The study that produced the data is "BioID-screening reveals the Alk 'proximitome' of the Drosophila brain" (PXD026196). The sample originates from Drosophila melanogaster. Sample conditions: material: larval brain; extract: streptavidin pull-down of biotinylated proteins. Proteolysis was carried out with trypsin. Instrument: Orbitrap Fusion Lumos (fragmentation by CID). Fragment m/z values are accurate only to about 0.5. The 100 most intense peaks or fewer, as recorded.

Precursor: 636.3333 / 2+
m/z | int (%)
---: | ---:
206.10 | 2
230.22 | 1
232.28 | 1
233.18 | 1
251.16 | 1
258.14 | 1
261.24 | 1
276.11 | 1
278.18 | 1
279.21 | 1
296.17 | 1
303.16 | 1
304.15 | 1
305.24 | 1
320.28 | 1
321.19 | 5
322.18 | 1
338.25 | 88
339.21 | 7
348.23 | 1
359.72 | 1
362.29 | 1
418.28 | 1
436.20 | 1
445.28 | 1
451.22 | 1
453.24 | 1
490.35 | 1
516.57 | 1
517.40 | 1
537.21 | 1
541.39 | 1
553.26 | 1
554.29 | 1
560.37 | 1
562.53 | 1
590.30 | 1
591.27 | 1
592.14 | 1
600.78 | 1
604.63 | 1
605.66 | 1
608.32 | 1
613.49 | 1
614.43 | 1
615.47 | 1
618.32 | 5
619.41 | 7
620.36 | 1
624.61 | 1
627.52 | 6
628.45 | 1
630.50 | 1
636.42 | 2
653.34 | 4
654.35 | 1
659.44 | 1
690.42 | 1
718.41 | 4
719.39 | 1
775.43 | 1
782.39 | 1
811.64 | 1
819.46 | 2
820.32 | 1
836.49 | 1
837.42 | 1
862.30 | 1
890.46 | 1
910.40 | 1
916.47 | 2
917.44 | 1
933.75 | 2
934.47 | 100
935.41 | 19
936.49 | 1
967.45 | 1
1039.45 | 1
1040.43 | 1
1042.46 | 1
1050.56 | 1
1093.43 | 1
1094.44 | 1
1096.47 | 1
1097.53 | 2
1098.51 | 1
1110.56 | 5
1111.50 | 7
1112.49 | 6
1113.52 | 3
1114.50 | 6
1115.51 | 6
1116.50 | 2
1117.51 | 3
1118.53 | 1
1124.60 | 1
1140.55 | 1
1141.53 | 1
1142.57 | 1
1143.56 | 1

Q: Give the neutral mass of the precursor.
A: It is 1270.652 Da, since (m/z − 1.00728) × 2 gives that value.

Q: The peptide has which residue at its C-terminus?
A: R = arginine.

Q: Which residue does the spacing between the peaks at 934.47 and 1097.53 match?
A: The gap equals 163.06 and corresponds to tyrosine (Y), which has a residue mass of 163.06.

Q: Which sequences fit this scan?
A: [TMTpro]-GQEVTDYR (confidence 99%)

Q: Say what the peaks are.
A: 338.25 y2 +YR, 653.34 y5 +VTD, 619.41 b3 +[TMTpro]-GQE, 718.41 b4 +V, 819.46 b5 +T, 934.47 b6 +D, 1097.53 b7 +Y, 321.19 y2-NH3, 627.52 p-H2O++, 620.36 b3 13C, 654.35 y5 13C, 719.39 b4 13C, 820.32 b5 13C, 935.41 b6 13C, 1098.51 b7 13C

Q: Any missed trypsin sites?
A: None.

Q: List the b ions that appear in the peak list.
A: b3, b4, b5, b6 and b7.

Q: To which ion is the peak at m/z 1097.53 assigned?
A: The ion b7 gives the peak at m/z 1097.53; it corresponds to the first 7 residues (GQEVTDY), charge 1+.

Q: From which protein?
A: Acetyl-CoA carboxylase, isoform A (Acc, A1Z784), residues 1543 to 1550.